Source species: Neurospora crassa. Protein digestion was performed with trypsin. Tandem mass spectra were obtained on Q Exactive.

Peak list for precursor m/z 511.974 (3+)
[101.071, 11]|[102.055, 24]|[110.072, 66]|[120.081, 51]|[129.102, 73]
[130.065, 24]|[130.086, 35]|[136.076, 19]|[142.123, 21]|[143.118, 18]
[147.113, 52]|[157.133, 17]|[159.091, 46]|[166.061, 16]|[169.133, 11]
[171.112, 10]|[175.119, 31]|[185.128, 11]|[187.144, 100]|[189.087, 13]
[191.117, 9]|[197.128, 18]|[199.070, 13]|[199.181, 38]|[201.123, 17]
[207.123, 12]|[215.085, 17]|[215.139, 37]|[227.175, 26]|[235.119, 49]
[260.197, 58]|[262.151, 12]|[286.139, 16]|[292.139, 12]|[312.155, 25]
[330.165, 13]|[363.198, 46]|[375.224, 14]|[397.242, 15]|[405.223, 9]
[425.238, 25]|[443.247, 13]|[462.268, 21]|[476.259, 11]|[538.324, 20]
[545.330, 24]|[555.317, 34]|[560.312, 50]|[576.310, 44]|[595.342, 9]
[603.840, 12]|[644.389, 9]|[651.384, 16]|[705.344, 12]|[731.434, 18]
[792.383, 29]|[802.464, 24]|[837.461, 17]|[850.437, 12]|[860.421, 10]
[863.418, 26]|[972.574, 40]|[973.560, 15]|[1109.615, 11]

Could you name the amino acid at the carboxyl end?
Residue: lysine (K).

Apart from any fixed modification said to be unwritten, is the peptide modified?
Nope.

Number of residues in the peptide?
Length: 15 residues.

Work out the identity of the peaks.
imm(H): 110.072
y1-H2O: 129.102
y1-NH3: 130.086
y1: 147.113
a2: 187.144
b2-H2O: 197.128
b2: 215.139
y2: 260.197
int GLD: 286.139
int PHG: 292.139
y3: 375.224
int LPHG: 405.223
int PHGIA: 476.259
y5: 545.330
y11++: 555.317
y12-NH3++: 595.342
y12++: 603.840
y6: 644.389
y13-H2O++: 651.384
y7: 731.434
y8: 802.464
y10: 972.574
y11: 1109.615

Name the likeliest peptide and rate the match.
ITLPHGIASVGLDLK
Probability correct: 99%
Other contenders: none

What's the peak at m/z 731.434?
m/z 731.434 is identified as y7, representing the last 7 residues (SVGLDLK), charge 1+.

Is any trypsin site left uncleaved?
Zero missed sites.

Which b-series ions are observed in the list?
b2.

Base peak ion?
The ion at m/z 187.144 is a2, corresponding to the first 2 residues (IT), charge 1+, minus CO.